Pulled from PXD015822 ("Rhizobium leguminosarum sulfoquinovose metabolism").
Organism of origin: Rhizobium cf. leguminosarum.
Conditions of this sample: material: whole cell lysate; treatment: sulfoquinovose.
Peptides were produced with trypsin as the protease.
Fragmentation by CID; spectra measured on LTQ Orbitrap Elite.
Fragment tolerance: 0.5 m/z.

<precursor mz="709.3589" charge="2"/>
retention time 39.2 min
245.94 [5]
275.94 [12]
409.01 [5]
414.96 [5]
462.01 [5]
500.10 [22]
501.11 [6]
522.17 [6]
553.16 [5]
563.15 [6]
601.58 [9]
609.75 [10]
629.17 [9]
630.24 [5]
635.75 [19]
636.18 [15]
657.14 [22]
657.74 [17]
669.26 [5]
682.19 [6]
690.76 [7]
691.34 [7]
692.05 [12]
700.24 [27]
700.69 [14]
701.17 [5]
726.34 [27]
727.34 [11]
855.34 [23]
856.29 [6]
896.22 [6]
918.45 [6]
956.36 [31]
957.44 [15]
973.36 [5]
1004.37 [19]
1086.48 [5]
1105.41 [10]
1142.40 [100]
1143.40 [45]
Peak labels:
1142.40: y10
1143.40: y10 13C
956.36: y8
700.24: parent-H2O++
726.34: y6
855.34: y7
635.75: y11++
957.44: y8 13C
275.94: b2
727.34: y6 13C
522.17: y4
896.22: b8
856.29: y7 13C
563.15: b5
462.01: b4
669.26: y5
409.01: y3
245.94: y2
Candidate: FKGETEGFIYAR
Est. probability: 0.99
Mods: none
Formula: C66H96N16O19
Calculated mass: 1416.7038 Da
Precursor mass error: -0.4 ppm
Matched intensity: 62%
Bond coverage: 9 of 11
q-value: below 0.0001
Residues whose order the peaks leave open: G3-E4, A11-R12